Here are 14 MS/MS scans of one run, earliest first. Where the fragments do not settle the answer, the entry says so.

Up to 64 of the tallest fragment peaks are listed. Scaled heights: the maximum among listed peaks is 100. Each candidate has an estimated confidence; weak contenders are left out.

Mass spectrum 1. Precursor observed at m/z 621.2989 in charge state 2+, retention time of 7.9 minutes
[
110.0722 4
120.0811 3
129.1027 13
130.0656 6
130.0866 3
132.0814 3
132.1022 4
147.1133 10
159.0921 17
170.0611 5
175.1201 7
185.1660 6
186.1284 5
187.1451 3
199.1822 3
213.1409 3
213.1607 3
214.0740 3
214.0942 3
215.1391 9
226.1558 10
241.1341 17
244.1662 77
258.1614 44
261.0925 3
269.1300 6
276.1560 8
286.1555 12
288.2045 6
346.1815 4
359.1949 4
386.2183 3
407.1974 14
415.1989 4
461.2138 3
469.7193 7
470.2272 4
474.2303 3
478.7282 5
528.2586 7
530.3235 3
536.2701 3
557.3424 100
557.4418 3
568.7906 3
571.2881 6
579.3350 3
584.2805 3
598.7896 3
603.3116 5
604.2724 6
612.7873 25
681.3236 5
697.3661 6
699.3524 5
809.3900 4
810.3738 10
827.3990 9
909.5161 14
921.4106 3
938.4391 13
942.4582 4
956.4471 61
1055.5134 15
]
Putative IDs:
  WVEQQTH[Carbamidomethyl]EK	70%
Neutral mass: 1240.583 Da
Peak labels: 147.1133 [y1]; 276.1560 [y2]; 571.2881 [y4]; 699.3524 [y5]; 827.3990 [y6]; 956.4471 [y7]; 478.7282 [y7^2]; 1055.5134 [y8]; 528.2586 [y8^2]; 286.1555 [b2]; 415.1989 [b3]; 129.1027 [y1-H2O]; 130.0866 [y1-NH3]; 681.3236 [y5-H2O]; 809.3900 [y6-H2O]; 810.3738 [y6-NH3]; 938.4391 [y7-H2O]; 469.7193 [y7-H2O^2]; 258.1614 [a2]; 612.7873 [p-NH3^2]; 110.0722 [imm. H]; 159.0921 [imm. W]

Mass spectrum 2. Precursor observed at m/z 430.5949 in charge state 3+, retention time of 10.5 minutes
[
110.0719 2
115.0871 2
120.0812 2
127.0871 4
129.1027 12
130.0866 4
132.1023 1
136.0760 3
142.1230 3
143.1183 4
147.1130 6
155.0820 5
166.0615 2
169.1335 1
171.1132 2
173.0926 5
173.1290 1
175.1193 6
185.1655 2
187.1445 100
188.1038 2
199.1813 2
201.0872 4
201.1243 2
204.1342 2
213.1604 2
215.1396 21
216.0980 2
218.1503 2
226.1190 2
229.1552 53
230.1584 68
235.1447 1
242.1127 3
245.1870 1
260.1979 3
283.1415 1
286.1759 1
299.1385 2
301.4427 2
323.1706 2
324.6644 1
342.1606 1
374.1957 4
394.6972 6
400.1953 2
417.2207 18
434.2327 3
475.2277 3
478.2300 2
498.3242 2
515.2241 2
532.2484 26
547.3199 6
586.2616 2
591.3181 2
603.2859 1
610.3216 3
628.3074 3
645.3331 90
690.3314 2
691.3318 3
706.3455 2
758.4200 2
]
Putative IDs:
  KSHSHAVLVALK	45%
Neutral mass: 1288.763 Da
Peak labels: 147.1130 [y1]; 260.1979 [y2]; 324.6644 [b6^2]; 374.1957 [b7^2]; 129.1027 [y1-H2O]; 130.0866 [y1-NH3]; 110.0719 [imm. H]

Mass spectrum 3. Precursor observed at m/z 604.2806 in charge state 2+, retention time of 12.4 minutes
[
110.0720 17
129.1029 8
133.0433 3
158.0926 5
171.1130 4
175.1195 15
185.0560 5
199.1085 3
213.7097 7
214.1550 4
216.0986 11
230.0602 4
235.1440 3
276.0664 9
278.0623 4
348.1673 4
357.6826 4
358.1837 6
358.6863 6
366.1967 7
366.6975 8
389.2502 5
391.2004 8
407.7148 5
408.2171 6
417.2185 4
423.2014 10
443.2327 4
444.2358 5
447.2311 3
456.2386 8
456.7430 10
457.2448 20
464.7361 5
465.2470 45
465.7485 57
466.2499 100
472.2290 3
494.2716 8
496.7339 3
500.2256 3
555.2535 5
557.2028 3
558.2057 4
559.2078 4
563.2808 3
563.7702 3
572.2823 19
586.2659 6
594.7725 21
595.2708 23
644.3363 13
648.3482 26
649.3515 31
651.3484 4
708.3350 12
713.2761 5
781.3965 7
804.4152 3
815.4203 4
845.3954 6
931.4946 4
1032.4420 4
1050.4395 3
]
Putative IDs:
  TNFHGM[Oxidation]DLTR	70%
Neutral mass: 1206.547 Da
Peak labels: 175.1195 [y1]; 389.2502 [y3]; 708.3350 [y6]; 845.3954 [y7]; 423.2014 [y7^2]; 496.7339 [y8^2]; 216.0986 [b2]; 500.2256 [b4]; 158.0926 [y1-NH3]; 644.3363 [y6-CH4SO]; 781.3965 [y7-CH4SO]; 391.2004 [y7-CH4SO^2]; 464.7361 [y8-CH4SO^2]; 472.2290 [a4]; 572.2823 [p-CH4SO^2]; 595.2708 [p-H2O^2]; 110.0720 [imm. H]

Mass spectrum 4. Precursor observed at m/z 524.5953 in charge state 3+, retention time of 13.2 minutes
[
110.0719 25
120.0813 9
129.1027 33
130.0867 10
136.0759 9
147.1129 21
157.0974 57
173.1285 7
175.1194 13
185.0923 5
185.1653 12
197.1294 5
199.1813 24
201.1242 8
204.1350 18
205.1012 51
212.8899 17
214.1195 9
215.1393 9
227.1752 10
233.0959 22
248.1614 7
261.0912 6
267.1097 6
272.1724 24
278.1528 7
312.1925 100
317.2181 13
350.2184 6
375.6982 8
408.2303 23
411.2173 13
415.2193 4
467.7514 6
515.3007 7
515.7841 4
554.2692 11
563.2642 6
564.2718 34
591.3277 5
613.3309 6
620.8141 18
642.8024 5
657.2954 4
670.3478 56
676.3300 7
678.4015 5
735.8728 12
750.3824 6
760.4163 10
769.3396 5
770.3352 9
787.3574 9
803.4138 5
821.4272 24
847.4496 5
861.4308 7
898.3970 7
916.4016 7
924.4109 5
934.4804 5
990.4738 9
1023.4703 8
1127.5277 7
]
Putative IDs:
  TMVIHEKED[Carbamidomethyl]DLGK	25%
  TMVIHEK[Carbamidomethyl]EDDLGK	20%
  TMVIHEKE[Carbamidomethyl]DDLGK	20%
  TMVIHEKEDD[Carbamidomethyl]LGK	10%
The fragments leave the site open.
Neutral mass: 1570.764 Da
Peak labels for the first candidate: 147.1129 [y1]; 204.1350 [y2]; 317.2181 [y3]; 861.4308 [y7]; 990.4738 [y8]; 1127.5277 [y9]; 564.2718 [y9^2]; 620.8141 [y10^2]; 670.3478 [y11^2]; 735.8728 [y12^2]; 233.0959 [b2]; 129.1027 [y1-H2O]; 130.0867 [y1-NH3]; 415.2193 [y4-NH3]; 821.4272 [b7-H2O]; 411.2173 [b7-H2O^2]; 205.1012 [a2]; 350.2184 [int(VIH)]; 110.0719 [imm. H]

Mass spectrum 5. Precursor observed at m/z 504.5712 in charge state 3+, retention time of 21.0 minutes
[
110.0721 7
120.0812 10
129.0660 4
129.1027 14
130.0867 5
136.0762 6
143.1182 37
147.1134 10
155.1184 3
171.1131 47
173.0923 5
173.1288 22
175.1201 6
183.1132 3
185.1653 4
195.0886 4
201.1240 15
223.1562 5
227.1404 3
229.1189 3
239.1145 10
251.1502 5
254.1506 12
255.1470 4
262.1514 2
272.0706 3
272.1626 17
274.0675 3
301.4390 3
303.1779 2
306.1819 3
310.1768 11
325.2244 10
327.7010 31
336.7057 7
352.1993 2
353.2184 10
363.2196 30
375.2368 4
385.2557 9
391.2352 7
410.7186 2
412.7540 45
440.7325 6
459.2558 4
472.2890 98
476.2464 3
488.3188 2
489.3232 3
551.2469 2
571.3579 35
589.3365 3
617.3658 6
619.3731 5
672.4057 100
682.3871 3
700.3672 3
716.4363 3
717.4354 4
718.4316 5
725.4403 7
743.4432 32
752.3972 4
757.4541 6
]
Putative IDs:
  THLDDTEFKDYK	40%
Neutral mass: 1510.692 Da
Peak labels: 147.1134 [y1]; 310.1768 [y2]; 700.3672 [y5]; 239.1145 [b2]; 352.1993 [b3]; 129.1027 [y1-H2O]; 130.0867 [y1-NH3]; 110.0721 [imm. H]; 120.0812 [imm. F]; 136.0762 [imm. Y]

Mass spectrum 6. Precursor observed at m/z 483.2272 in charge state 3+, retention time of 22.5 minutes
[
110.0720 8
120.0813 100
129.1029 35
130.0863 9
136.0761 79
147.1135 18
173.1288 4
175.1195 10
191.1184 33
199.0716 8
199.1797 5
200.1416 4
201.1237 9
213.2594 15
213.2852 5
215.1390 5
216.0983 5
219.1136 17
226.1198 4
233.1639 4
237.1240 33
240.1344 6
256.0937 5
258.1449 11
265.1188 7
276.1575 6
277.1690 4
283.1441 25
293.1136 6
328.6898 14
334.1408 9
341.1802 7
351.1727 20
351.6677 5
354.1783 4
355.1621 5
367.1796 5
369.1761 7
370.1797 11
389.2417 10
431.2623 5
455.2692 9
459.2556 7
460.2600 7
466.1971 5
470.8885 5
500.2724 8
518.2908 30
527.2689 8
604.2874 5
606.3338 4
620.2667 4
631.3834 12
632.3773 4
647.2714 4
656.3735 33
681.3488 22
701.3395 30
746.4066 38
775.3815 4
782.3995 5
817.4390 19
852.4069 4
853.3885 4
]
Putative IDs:
  EKDEYTYELEK selected as M+1	99%
Bond coverage: 7 of 10
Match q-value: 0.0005
Taxon: Danio rerio
Neutral mass: 1446.660 Da (M+1 peak)
Residues whose order the peaks leave open: E1-K2, D3-Y5
Peak labels: 147.1135 [y1]; 276.1575 [y2]; 389.2417 [y3]; 518.2908 [y4]; 681.3488 [y5]; 341.1802 [y5^2]; 782.3995 [y6]; 258.1449 [b2]; 129.1029 [y1-H2O]; 130.0863 [y1-NH3]; 500.2724 [y4-H2O]; 240.1344 [b2-H2O]; 355.1621 [b3-H2O]; 647.2714 [b5-H2O]; 136.0761 [imm. Y]

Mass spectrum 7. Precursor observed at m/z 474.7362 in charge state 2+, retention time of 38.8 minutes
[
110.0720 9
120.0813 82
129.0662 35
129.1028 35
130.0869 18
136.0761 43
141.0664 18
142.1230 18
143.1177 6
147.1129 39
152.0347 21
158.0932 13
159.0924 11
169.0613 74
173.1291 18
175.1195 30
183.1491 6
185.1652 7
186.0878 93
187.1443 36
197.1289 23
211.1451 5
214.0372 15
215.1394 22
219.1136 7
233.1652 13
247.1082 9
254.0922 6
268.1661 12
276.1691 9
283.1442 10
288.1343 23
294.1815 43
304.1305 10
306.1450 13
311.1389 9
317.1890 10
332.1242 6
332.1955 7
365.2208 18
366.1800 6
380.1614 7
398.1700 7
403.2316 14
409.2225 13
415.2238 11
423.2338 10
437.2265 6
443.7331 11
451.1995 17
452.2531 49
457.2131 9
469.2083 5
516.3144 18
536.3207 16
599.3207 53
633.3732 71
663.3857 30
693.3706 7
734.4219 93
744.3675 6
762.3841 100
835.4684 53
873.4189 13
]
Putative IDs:
  GQYFSAFK selected as M+1	99%
Bond coverage: 6 of 7
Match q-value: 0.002
Taxon: Danio rerio
Neutral mass: 947.458 Da (M+1 peak)
Residues whose order the peaks leave open: G1-Q2
Peak labels: 147.1129 [y1]; 294.1815 [y2]; 365.2208 [y3]; 452.2531 [y4]; 599.3207 [y5]; 762.3841 [y6]; 186.0878 [b2]; 129.1028 [y1-H2O]; 130.0869 [y1-NH3]; 276.1691 [y2-H2O]; 744.3675 [y6-H2O]; 873.4189 [y7-NH3]; 169.0613 [b2-NH3]; 332.1242 [b3-NH3]; 158.0932 [a2]; 219.1136 [int(AF)]; 283.1442 [int(YF-CO)]; 288.1343 [int(FSA-H2O)]; 306.1450 [int(FSA)]; 311.1389 [int(YF)]; 380.1614 [int(YFS-H2O)]; 398.1700 [int(YFS)]; 469.2083 [int(YFSA)]; 120.0813 [imm. F]; 136.0761 [imm. Y]

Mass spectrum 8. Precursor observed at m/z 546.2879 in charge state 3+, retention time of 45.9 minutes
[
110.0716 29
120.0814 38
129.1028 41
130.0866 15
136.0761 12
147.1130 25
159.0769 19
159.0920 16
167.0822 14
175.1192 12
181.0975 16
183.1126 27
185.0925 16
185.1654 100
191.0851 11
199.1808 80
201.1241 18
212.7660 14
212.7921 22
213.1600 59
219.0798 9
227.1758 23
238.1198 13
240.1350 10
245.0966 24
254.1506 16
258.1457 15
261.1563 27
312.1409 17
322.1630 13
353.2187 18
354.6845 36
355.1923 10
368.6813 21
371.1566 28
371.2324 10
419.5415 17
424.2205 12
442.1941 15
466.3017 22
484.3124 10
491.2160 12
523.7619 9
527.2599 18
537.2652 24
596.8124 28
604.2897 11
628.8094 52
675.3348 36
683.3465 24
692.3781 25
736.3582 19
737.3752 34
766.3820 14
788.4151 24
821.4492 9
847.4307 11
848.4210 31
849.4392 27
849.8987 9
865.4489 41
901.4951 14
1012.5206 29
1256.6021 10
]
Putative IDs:
  [Formyl]-RHPM[Oxidation]GLIIALDDNK	75%
Neutral mass: 1635.842 Da
Peak labels: 147.1130 [y1]; 261.1563 [y2]; 491.2160 [y4]; 604.2897 [y5]; 675.3348 [y6]; 788.4151 [y7]; 901.4951 [y8]; 322.1630 [b2]; 312.1409 [b5^2]; 736.3582 [b6]; 368.6813 [b6^2]; 849.4392 [b7]; 129.1028 [y1-H2O]; 130.0866 [y1-NH3]; 737.3752 [b13-NH3^2]; 821.4492 [a7]; 110.0716 [imm. H]

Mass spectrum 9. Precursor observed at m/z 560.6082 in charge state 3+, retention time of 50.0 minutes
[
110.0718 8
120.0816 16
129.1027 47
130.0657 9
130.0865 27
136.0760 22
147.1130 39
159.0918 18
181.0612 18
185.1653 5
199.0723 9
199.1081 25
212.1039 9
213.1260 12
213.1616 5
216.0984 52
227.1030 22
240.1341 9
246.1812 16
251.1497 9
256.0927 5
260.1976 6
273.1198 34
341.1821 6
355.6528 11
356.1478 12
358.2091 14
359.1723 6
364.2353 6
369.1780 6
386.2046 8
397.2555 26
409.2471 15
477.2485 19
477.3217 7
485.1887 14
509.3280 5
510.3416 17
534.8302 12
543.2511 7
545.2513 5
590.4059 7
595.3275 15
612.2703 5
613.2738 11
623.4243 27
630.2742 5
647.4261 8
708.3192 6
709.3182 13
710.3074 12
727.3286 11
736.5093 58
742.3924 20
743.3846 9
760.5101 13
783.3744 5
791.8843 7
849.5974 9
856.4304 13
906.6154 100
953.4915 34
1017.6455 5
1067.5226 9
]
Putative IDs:
  PEEEKNPNFWYVK	99%
Bond coverage: 12 of 12
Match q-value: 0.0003
Taxon: Danio rerio
Neutral mass: 1678.803 Da
Termini: one end was not made by the enzyme
Residues whose order the peaks leave open: none
Peak labels: 147.1130 [y1]; 246.1812 [y2]; 409.2471 [y3]; 595.3275 [y4]; 742.3924 [y5]; 856.4304 [y6]; 953.4915 [y7]; 477.2485 [y7^2]; 1067.5226 [y8]; 791.8843 [y12^2]; 227.1030 [b2]; 356.1478 [b3]; 485.1887 [b4]; 613.2738 [b5]; 727.3286 [b6]; 543.2511 [b9^2]; 129.1027 [y1-H2O]; 130.0865 [y1-NH3]; 783.3744 [y12-NH3^2]; 709.3182 [b6-H2O]; 710.3074 [b6-NH3]; 355.6528 [b6-NH3^2]; 199.1081 [a2]; 212.1039 [int(NP)]; 359.1723 [int(PNF)]; 545.2513 [int(PNFW)]; 708.3192 [int(PNFWY)]; 120.0816 [imm. F]; 136.0760 [imm. Y]; 159.0918 [imm. W]

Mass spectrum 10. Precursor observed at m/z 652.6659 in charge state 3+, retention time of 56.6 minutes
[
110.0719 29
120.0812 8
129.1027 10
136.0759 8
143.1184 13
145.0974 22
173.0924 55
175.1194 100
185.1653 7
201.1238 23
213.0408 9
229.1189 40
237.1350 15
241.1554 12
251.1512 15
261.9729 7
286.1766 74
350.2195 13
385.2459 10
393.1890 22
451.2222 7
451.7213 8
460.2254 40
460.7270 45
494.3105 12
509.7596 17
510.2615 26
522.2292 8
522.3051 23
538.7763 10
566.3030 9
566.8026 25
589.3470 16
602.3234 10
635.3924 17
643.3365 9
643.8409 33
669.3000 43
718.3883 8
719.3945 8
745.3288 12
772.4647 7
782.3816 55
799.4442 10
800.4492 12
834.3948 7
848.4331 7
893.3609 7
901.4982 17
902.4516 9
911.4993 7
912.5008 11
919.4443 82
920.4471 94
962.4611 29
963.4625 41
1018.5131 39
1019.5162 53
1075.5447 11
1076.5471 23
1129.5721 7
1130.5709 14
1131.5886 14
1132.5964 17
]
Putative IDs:
  HPQYNSNTIENDIALVK	60%
Neutral mass: 1954.976 Da
Peak labels: 772.4647 [y7]; 901.4982 [y8]; 129.1027 [y1-H2O]; 110.0719 [imm. H]; 136.0759 [imm. Y]

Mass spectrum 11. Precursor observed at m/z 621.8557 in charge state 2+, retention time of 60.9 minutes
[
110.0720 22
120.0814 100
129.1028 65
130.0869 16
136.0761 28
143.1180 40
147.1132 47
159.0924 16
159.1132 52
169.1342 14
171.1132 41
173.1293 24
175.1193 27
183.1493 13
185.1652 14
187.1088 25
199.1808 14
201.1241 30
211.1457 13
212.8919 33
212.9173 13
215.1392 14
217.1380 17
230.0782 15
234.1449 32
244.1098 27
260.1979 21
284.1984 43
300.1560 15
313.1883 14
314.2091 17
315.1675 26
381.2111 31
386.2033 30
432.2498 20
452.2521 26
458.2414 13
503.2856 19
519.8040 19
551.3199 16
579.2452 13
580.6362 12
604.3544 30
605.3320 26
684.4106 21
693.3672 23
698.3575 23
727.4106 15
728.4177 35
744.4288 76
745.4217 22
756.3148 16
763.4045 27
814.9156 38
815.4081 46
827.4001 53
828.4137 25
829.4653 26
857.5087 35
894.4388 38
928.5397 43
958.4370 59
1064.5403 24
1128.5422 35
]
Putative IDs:
  SVQALGALAGDLK	99%
Bond coverage: 8 of 12
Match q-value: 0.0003
Taxon: Danio rerio
Neutral mass: 1241.697 Da
Termini: one end was not made by the enzyme
Residues whose order the peaks leave open: S1-V2, G6-L8, G10-D11
Peak labels: 147.1132 [y1]; 260.1979 [y2]; 432.2498 [y4]; 503.2856 [y5]; 744.4288 [y8]; 857.5087 [y9]; 928.5397 [y10]; 187.1088 [b2]; 315.1675 [b3]; 386.2033 [b4]; 129.1028 [y1-H2O]; 130.0869 [y1-NH3]; 727.4106 [y8-NH3]; 519.8040 [y11-H2O^2]; 159.1132 [a2]; 313.1883 [int(QAL)]

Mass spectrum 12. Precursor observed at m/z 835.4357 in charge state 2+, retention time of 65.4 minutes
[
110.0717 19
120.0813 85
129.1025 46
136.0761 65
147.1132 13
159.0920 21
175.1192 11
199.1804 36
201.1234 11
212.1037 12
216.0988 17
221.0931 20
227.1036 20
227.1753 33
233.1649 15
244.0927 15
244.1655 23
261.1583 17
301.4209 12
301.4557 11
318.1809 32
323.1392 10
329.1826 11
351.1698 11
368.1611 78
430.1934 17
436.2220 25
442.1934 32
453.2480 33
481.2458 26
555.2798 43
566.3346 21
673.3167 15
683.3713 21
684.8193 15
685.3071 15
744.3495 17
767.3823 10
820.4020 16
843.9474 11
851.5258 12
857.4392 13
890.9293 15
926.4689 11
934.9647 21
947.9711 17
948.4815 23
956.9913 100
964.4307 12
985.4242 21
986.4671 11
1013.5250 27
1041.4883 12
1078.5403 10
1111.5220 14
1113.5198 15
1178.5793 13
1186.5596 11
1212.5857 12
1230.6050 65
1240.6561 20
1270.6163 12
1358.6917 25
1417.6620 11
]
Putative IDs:
  LLESLQELAKDPAEN	80%
Neutral mass: 1668.857 Da
Peak labels: 430.1934 [y4]; 673.3167 [y6]; 744.3495 [y7]; 857.4392 [y8]; 986.4671 [y9]; 227.1753 [b2]; 1240.6561 [b11]; 244.0927 [y2-H2O]; 199.1804 [a2]

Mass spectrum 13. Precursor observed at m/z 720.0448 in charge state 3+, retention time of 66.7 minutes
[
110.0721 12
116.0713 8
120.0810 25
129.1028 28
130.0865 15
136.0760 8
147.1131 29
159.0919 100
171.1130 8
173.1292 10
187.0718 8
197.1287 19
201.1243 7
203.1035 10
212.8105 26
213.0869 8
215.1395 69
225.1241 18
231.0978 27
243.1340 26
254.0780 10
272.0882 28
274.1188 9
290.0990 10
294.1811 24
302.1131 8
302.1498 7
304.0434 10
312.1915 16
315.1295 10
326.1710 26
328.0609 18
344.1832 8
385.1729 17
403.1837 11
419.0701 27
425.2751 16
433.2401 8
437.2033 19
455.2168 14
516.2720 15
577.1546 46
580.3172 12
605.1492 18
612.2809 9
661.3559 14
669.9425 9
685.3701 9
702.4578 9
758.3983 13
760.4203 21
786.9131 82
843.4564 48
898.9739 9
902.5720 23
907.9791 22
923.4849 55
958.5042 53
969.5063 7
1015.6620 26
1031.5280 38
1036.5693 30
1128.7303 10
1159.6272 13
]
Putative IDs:
  ELTELGEQVKPH[Carbamidomethyl]FEGIFK	50%
  ELTELGEQVKPHFE[Carbamidomethyl]GIFK	20%
The fragments leave the site open.
Neutral mass: 2157.113 Da
Peak labels for the first candidate: 147.1131 [y1]; 294.1811 [y2]; 1031.5280 [y8]; 516.2720 [y8^2]; 1159.6272 [y9]; 580.3172 [y9^2]; 758.3983 [y12^2]; 786.9131 [y13^2]; 843.4564 [y14^2]; 907.9791 [y15^2]; 958.5042 [y16^2]; 243.1340 [b2]; 344.1832 [b3]; 129.1028 [y1-H2O]; 130.0865 [y1-NH3]; 685.3701 [y11-NH3^2]; 898.9739 [y15-H2O^2]; 225.1241 [b2-H2O]; 326.1710 [b3-H2O]; 455.2168 [b4-H2O]; 215.1395 [a2]; 171.1130 [int(LG)]; 187.0718 [int(GE)]; 203.1035 [int(TE-CO)]; 213.0869 [int(TE-H2O)]; 231.0978 [int(TE)]; 315.1295 [int(GEQ)]; 110.0721 [imm. H]; 120.0810 [imm. F]

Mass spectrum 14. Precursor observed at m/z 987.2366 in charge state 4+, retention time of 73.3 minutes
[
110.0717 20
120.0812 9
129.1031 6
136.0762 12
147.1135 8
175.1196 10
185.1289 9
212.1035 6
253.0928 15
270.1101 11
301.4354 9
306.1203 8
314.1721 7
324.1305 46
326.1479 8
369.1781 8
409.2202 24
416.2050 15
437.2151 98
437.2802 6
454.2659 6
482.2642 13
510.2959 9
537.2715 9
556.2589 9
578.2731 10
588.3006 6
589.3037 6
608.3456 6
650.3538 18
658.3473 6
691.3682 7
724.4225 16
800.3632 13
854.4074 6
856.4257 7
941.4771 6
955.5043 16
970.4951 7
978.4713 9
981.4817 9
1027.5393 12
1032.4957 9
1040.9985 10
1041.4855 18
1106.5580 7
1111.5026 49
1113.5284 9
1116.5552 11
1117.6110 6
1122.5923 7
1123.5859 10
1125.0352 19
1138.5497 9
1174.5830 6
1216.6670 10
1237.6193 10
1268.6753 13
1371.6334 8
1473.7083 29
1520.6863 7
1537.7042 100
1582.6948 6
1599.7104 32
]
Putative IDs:
  LAEPVTLSDTIQLGC[Carbamidomethyl]VPAPGDVLPNNYPC[Carbamidomethyl]YISGW[Oxidation]GR	35%
Neutral mass: 3944.917 Da
Peak labels: 175.1196 [y1]; 578.2731 [y5]; 691.3682 [y6]; 854.4074 [y7]; 1111.5026 [y9]; 556.2589 [y9^2]; 1599.7104 [y13]; 800.3632 [y13^2]; 1040.9985 [y18^2]; 1125.0352 [y20^2]; 1174.5830 [y21^2]; 185.1289 [b2]; 314.1721 [b3]; 510.2959 [b5]; 724.4225 [b7]; 1027.5393 [b10]; 1268.6753 [b12]; 416.2050 [y3-H2O]; 1582.6948 [y13-NH3]; 1122.5923 [b11-H2O]; 270.1101 [int(PGD)]; 326.1479 [int(PNN)]; 369.1781 [int(PGDV)]; 482.2642 [int(PGDVL)]; 537.2715 [int(PAPGDV)]; 136.0762 [imm. Y]

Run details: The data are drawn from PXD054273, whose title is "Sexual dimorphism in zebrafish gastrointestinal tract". The biological material was derived from Danio rerio. Digestion: trypsin. MS/MS on Q Exactive HF, fragmentation by HCD.